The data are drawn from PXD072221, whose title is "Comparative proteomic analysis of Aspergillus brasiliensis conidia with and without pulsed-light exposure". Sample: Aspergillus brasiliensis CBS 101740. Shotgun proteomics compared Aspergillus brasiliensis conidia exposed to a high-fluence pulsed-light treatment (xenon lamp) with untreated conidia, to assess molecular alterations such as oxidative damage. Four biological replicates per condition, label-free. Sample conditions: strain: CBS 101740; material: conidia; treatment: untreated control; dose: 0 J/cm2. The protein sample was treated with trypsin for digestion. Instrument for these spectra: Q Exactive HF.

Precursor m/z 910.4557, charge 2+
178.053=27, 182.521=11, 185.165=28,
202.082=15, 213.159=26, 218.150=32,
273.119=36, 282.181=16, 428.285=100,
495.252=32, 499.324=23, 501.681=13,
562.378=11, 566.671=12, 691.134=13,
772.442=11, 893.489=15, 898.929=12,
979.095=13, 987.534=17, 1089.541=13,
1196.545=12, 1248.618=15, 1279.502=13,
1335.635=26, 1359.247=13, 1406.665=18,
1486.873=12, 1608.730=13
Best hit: VLSNASC(cam)TTNC(cam)LAPLAK (secure)
Formula: C75H130N22O26S2
Mass error: +0.0 ppm
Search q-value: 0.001
Protein match: Glyceraldehyde-3-phosphate dehydrogenase (ASPBRDRAFT_196232, A0A1L9UKG1)
Position in protein: 145-161
Precursor neutral mass: 1818.897 Da
Cleavage: one end was not made by the enzyme
Annotation: 185.165 -> a2 | 202.082 -> SN internal | 213.159 -> b2 | 218.150 -> y2 | 273.119 -> SNA internal | 282.181 -> b3-H2O | 428.285 -> y4 | 499.324 -> y5 | 772.442 -> y7 | 987.534 -> y9 | 1248.618 -> y11 | 1335.635 -> y12 | 1406.665 -> y13